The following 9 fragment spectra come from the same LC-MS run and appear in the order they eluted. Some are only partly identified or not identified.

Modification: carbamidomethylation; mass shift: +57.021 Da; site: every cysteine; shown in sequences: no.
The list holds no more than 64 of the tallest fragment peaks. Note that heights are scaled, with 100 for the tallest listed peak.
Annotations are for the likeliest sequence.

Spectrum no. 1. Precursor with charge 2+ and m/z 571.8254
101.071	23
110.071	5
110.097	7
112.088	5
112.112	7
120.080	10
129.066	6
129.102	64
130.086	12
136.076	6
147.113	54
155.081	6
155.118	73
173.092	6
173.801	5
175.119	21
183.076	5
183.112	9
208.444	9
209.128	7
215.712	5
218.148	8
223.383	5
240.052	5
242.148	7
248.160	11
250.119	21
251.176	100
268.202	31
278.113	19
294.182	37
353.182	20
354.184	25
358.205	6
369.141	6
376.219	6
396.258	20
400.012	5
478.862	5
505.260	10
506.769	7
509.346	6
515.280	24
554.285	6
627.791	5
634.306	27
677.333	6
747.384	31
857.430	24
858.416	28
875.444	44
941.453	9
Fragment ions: 147.113: y1 +K; 248.160: y2 +T; 376.219: y3 +Q; 505.260: y4 +E; 634.306: y5 +E; 747.384: y6 +I; 875.444: y7 +Q; 268.202: b2 +(+26)-LK; 396.258: b3 +Q; 509.346: b4 +I; 129.102: y1-H2O; 130.086: y1-NH3; 358.205: y3-H2O; 857.430: y7-H2O; 858.416: y7-NH3; 251.176: b2-NH3; 112.112: a1; 242.148: internal QI; 101.071: immonium Q
Peptide call: (+26)-LKQIEEQTK [moderate]

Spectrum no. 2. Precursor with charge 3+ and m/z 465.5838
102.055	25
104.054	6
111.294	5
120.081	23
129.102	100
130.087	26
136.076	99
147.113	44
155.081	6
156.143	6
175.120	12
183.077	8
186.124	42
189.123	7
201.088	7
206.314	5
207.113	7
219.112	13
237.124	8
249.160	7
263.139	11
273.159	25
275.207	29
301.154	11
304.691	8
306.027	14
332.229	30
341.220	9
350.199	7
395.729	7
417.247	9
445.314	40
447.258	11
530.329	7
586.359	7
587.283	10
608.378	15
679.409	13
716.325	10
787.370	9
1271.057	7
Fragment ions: 147.113: y1 +K; 275.207: y2 +K; 332.229: y3 +G; 445.314: y4 +L; 608.378: y5 +Y; 304.691: y5²⁺; 679.409: y6 +A; 587.283: b5; 716.325: b6 +E; 787.370: b7 +A; 129.102: y1-H2O; 130.087: y1-NH3; 395.729: y7-H2O²⁺; 183.077: internal AE-H2O; 186.124: internal GK; 201.088: internal AE; 102.055: immonium E; 104.054: immonium M; 136.076: immonium Y
Peptide call: (+26)-MKETAEAYLGKK [strong]

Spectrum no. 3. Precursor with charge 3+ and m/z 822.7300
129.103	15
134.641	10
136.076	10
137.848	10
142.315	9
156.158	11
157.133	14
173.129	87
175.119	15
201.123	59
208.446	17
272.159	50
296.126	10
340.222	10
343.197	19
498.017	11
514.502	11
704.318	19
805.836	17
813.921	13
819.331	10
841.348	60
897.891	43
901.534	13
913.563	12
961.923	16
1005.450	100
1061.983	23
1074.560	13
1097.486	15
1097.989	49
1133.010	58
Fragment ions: 175.119: y1 +R; 704.318: y6; 805.836: y13²⁺; 841.348: y14²⁺ +A; 897.891: y15²⁺ +I; 961.923: y16²⁺ +Q; 1005.450: y17²⁺ +S; 1061.983: y18²⁺ +L; 1133.010: y20²⁺ +AA; 201.123: b2 +SL; 272.159: b3 +A; 343.197: b4 +A; 173.129: a2; 136.076: immonium Y
Peptide call: SLAALSQIAYQRNDDDEEEAAR selected as M+1 [strong]

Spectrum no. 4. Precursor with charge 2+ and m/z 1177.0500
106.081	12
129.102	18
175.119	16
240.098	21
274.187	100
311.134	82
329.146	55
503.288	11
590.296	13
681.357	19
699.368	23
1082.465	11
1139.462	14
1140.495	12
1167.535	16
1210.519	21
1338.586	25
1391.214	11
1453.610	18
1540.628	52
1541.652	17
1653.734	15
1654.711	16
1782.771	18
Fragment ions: 175.119: y1 +R; 274.187: y2 +V; 590.296: y5 +NSD; 1082.465: y9; 1210.519: y11 +AG; 1338.586: y12 +Q; 1453.610: y13 +D; 1540.628: y14 +S; 1653.734: y15 +L; 1782.771: y16 +E; 329.146: b3 +EQA; 699.368: b6 +LKE; 240.098: b2-H2O; 311.134: b3-H2O; 681.357: b6-H2O; 1167.535: parent-H2O²⁺
Peptide call: EQALKELSDQAGSEFENSDVR selected as M+1 [very strong]

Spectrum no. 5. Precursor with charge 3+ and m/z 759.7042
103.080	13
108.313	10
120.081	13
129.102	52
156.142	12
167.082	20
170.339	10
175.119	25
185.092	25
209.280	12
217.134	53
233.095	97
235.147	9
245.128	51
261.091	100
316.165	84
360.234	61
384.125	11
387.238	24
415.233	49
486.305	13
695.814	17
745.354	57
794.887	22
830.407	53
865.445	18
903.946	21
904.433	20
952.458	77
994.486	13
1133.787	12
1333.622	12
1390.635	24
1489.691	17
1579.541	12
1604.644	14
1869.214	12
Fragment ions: 175.119: y1 +R; 360.234: y3 +GK; 865.445: y7; 994.486: y8 +E; 1333.622: y11 +SDH; 1390.635: y12 +G; 695.814: y12²⁺; 1489.691: y13 +V; 745.354: y13²⁺; 794.887: y14²⁺ +V; 830.407: y15²⁺ +A; 903.946: y16²⁺ +F; 952.458: y17²⁺ +P; 261.091: b2 +EM; 233.095: a2; 217.134: internal PF-CO; 245.128: internal PF; 316.165: internal PFA; 415.233: internal PFAV; 120.081: immonium F
Peptide call: EMIPFAVVGSDHEYQVN(deam)GKR [very strong]

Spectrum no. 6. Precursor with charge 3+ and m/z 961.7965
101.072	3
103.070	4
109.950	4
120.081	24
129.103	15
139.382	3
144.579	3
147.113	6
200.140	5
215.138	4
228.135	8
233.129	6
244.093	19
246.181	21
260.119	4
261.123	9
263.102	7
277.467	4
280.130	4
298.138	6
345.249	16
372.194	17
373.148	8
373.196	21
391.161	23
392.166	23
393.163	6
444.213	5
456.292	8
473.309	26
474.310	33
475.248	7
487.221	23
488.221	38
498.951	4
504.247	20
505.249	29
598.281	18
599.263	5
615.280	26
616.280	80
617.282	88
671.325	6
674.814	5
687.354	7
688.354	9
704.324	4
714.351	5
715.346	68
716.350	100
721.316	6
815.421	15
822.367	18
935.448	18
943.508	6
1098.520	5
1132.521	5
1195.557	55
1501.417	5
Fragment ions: -
Peptide call: none found

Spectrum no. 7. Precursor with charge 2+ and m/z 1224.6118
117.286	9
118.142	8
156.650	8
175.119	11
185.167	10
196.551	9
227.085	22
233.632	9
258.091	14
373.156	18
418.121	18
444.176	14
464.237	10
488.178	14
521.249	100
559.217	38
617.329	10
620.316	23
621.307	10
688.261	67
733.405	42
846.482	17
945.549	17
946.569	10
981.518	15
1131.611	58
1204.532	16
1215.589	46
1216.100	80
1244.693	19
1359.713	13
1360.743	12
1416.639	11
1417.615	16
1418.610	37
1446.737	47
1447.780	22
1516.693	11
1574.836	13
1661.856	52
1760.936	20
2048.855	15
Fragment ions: 175.119: y1 +R; 464.237: y4 +GMT; 521.249: y5 +G; 620.316: y6 +V; 733.405: y7 +L; 846.482: y8 +I; 945.549: y9 +V; 1131.611: y11 +GE; 1244.693: y12 +I; 1359.713: y13 +D; 1446.737: y14 +S; 1574.836: y15 +K; 1760.936: y17 +VS; 373.156: b3 +(+26)-AM(ox)Q; 488.178: b4 +D; 559.217: b5 +A; 688.261: b6 +E; 1204.532: b11; 227.085: b2-H2O; 1215.589: parent-H2O²⁺; 1216.100: parent-NH3²⁺
Peptide call: (+26)-AM(ox)QDAEVSKSDIGEVILVGGMTR [strong]

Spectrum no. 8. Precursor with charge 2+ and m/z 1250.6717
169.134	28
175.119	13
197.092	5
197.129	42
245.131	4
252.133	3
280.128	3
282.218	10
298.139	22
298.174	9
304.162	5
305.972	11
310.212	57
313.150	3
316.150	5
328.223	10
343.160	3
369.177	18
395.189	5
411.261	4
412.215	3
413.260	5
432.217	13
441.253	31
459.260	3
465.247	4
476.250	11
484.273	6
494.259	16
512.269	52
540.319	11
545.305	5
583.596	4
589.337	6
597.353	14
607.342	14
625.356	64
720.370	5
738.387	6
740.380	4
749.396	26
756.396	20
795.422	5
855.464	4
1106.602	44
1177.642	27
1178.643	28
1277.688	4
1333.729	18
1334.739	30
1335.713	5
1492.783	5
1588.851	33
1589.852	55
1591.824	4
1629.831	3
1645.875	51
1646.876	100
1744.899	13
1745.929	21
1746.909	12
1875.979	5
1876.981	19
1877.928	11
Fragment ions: 175.119: y1 +R; 304.162: y2 +E; 432.217: y3 +Q; 545.305: y4 +I; 749.396: y6 +GF; 1106.602: y9 +PFI; 1177.642: y10 +A; 1333.729: y12 +GV; 1588.851: y15 +PGT; 1645.875: y16 +G; 1875.979: y18 +MV; 316.150: b3 +(ac)-ATT; 512.269: b5 +PV; 625.356: b6 +I; 756.396: b7 +M; 855.464: b8 +V; 197.092: b2-H2O; 298.139: b3-H2O; 395.189: b4-H2O; 494.259: b5-H2O; 607.342: b6-H2O; 738.387: b7-H2O; 169.134: internal PV-CO; 197.129: internal PV; 245.131: internal IM; 310.212: internal PVI; 313.150: internal GPGT; 411.261: internal TPVI; 441.253: internal PVIM; 465.247: internal FIGF; 540.319: internal PVIMV; 1178.643: y10 13C; 1334.739: y12 13C; 1589.852: y15 13C; 1646.876: y16 13C
Peptide call: (ac)-ATTPVIMVGPGTGVAPFIGFIQER [strong]

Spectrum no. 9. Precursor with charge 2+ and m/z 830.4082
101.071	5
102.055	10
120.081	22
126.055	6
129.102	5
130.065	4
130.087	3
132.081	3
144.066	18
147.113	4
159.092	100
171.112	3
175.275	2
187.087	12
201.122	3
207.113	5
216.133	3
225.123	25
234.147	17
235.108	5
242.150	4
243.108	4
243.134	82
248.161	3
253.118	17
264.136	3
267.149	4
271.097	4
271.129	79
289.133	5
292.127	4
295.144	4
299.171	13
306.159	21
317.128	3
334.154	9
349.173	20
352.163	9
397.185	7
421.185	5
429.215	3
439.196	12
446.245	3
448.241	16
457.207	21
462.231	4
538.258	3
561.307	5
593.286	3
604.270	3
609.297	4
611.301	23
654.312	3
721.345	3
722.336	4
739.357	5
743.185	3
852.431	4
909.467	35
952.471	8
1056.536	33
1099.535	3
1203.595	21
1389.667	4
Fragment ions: 147.113: y1 +K; 234.147: y2 +S; 349.173: y3 +D; 448.241: y4 +V; 611.301: y5 +Y; 739.357: y6 +Q; 852.431: y7 +L; 909.467: y8 +G; 1056.536: y9 +F; 1203.595: y10 +F; 1389.667: y11 +W; 271.129: b2 +(ac)-EV; 457.207: b3 +W; 604.270: b4 +F; 129.102: y1-H2O; 130.087: y1-NH3; 216.133: y2-H2O; 593.286: y5-H2O; 721.345: y6-H2O; 722.336: y6-NH3; 253.118: b2-H2O; 439.196: b3-H2O; 144.066: a1; 243.134: a2; 429.215: a3; 171.112: internal GL; 242.150: internal LQ; 264.136: internal QY-CO; 267.149: internal FF-CO; 292.127: internal QY; 295.144: internal FF; 299.171: internal GLQ; 306.159: internal WF-CO; 334.154: internal WF; 352.163: internal FFG; 462.231: internal GLQY; 101.071: immonium Q; 102.055: immonium E; 120.081: immonium F; 159.092: immonium W
Peptide call: (ac)-EVWFFGLQYVDSK [strong]

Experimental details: Species of origin: Homo sapiens. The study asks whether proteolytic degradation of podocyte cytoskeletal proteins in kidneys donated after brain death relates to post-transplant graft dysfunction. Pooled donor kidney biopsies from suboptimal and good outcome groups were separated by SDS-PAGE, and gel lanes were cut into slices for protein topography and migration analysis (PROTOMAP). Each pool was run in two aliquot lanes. Sample details: run type: fraction series; material: kidney cortex biopsy, pooled; fraction: gel slice 10. The digesting enzyme was trypsin. The instrument used was Q Exactive HF.